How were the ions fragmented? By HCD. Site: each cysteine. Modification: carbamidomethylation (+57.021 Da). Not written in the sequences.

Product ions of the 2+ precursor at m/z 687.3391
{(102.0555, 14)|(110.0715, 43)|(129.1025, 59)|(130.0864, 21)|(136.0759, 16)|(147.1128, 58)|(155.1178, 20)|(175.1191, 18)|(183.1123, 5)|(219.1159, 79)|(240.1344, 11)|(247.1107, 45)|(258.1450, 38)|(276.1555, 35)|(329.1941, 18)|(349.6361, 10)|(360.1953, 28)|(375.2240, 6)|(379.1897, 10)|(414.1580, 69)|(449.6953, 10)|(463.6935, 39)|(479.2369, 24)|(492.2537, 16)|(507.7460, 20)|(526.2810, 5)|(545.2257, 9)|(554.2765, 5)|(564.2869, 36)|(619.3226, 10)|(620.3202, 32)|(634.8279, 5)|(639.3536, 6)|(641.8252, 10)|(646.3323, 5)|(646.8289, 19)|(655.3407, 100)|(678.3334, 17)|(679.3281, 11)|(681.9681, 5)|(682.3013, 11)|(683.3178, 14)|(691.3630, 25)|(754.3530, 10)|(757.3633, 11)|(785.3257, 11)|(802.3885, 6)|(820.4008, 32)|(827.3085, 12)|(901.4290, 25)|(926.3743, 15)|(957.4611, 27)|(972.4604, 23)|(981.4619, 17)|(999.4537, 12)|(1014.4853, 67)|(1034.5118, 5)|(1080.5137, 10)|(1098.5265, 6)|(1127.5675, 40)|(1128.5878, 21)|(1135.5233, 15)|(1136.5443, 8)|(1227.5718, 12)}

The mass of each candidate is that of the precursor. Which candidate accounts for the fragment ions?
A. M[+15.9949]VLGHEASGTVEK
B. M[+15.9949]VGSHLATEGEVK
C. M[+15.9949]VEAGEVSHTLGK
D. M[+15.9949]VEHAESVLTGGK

(A)
Match counts for b and y ions: 20 for A, 8 for B, 5 for C and 5 for D.

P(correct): 0.99
Assignments: 147.1128 [y1], 276.1555 [y2], 375.2240 [y3], 620.3202 [y6], 691.3630 [y7], 820.4008 [y8], 957.4611 [y9], 479.2369 [y9^2], 1014.4853 [y10], 507.7460 [y10^2], 1127.5675 [y11], 564.2869 [y11^2], 247.1107 [b2], 360.1953 [b3], 554.2765 [b5], 683.3178 [b6], 754.3530 [b7], 999.4537 [b10], 1098.5265 [b11], 1227.5718 [b12], 129.1025 [y1-H2O], 130.0864 [y1-NH3], 258.1450 [y2-H2O], 802.3885 [y8-H2O], 183.1123 [b2-CH4SO], 619.3226 [b6-CH4SO], 1080.5137 [b11-H2O], 219.1159 [a2], 526.2810 [a5], 655.3407 [precursor-CH4SO^2], 678.3334 [precursor-H2O^2], 102.0555 [immonium E], 110.0715 [immonium H]
Probable second peptide in the scan: RDCHEEVYAGSHQYPGR/3 at m/z 687.64, with 175.1191 [y1], 329.1941 [y3], 492.2537 [y4], 827.3085 [b6], 901.4290 [y8], 926.3743 [b7], 972.4604 [y9], 1135.5233 [y10]